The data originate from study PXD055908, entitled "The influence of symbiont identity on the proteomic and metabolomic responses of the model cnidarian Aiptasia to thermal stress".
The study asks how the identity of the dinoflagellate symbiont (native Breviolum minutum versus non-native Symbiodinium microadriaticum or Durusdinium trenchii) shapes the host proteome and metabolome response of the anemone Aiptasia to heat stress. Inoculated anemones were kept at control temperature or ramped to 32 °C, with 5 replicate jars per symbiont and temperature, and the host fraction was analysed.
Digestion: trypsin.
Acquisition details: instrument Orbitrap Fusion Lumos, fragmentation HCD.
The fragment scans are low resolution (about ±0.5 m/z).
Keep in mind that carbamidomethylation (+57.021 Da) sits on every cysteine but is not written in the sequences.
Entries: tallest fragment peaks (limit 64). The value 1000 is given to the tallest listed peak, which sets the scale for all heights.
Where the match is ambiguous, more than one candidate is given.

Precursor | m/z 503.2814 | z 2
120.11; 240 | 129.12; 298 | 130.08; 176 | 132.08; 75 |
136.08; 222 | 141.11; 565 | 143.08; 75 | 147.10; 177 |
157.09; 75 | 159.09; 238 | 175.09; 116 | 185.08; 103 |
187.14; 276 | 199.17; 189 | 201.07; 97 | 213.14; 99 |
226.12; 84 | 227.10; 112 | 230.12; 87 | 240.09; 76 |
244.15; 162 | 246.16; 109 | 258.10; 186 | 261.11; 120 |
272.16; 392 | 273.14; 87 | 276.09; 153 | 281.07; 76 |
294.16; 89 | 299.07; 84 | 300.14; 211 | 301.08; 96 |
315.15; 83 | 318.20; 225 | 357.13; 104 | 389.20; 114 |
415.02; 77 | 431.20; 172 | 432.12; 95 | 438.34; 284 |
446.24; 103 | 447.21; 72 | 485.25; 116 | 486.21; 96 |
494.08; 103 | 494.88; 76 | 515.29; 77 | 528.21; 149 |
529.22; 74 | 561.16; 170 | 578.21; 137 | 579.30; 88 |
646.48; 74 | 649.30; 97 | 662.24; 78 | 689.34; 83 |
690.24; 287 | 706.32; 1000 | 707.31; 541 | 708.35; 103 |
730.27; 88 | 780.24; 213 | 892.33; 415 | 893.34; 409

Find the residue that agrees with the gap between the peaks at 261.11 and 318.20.
The step is 57.09; glycine (G) has residue mass 57.02 and matches it.

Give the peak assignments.
147.10 y1, 261.11 y2, 318.20 y3, 431.20 y4, 578.21 y5, 649.30 y6, 706.32 y7, 892.33 y8, 300.14 b2, 357.13 b3, 129.12 y1-H2O, 689.34 y7-NH3, 272.16 a2, 120.11 imm F, 159.09 imm W, 707.31 y7 M+1

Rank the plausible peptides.
IWGAFLGNK, probability 0.99

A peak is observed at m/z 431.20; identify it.
At m/z 431.20: y4, corresponding to the last 4 residues (LGNK), charge 1+.

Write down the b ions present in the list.
b2 and b3.

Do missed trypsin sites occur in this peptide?
No, none.